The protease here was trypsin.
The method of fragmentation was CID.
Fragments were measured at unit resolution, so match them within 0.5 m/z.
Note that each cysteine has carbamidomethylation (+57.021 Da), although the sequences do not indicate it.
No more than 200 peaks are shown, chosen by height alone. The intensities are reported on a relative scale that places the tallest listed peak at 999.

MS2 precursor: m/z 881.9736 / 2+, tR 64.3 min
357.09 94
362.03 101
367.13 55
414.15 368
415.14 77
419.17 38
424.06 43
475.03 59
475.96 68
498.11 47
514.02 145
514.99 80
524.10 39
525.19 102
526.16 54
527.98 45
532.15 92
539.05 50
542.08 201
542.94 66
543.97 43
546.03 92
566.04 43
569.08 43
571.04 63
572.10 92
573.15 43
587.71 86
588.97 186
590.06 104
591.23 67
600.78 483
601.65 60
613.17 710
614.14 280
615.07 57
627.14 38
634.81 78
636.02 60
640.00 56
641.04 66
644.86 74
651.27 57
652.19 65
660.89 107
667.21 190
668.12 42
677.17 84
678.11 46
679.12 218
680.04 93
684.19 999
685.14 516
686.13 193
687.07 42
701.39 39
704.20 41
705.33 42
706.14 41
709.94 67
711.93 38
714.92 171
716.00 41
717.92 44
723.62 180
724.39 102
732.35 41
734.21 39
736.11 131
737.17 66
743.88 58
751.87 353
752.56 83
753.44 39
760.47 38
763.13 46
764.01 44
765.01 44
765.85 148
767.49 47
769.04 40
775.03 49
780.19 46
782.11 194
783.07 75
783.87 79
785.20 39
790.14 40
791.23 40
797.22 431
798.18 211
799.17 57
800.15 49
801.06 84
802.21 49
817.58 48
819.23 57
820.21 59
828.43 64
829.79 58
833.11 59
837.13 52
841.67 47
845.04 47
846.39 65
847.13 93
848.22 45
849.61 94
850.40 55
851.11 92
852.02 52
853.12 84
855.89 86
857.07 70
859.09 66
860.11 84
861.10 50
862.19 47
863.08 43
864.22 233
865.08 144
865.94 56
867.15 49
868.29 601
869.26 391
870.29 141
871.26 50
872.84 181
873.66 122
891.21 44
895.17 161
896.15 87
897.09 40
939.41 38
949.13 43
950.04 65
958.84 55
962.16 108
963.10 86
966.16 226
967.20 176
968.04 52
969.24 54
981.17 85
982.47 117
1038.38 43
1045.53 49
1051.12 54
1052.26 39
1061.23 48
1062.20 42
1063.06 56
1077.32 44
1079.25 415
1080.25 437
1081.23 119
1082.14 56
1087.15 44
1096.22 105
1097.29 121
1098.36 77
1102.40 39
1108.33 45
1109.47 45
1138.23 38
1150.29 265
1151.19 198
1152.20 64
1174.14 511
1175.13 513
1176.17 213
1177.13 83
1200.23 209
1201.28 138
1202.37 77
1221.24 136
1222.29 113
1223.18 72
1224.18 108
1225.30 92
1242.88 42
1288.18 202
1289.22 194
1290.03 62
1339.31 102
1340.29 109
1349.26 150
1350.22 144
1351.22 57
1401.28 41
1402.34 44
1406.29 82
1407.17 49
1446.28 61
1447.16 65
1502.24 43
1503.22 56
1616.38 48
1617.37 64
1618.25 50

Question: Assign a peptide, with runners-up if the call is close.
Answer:
#1 FIYDQDIAIAAQGPIK (almost certain)

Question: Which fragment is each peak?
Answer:
357.09,y3
414.15,y4
415.14,y4 M+1
424.06,b3
524.10,y5-H2O
539.05,b4
542.08,y5
542.94,y5 M+1
613.17,y6
614.14,y6 M+1
667.21,y7-NH3 or b5
684.19,y7
685.14,y7 M+1
751.87,y14++
765.01,b6-NH3
782.11,b6
783.07,b6 M+1
797.22,y8
798.18,y8 M+1
868.29,y9
869.26,y9 M+1
872.84,p-H2O++
895.17,b7
896.15,b7 M+1
966.16,b8
967.20,b8 M+1
1079.25,b9
1150.29,b10
1151.19,b10 M+1

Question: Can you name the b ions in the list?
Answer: b3, b4, b6, b7, b8, b9 and b10.

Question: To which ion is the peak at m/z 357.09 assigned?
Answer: The annotation at m/z 357.09 is y3, which stands for the last 3 residues (PIK), charge 1+.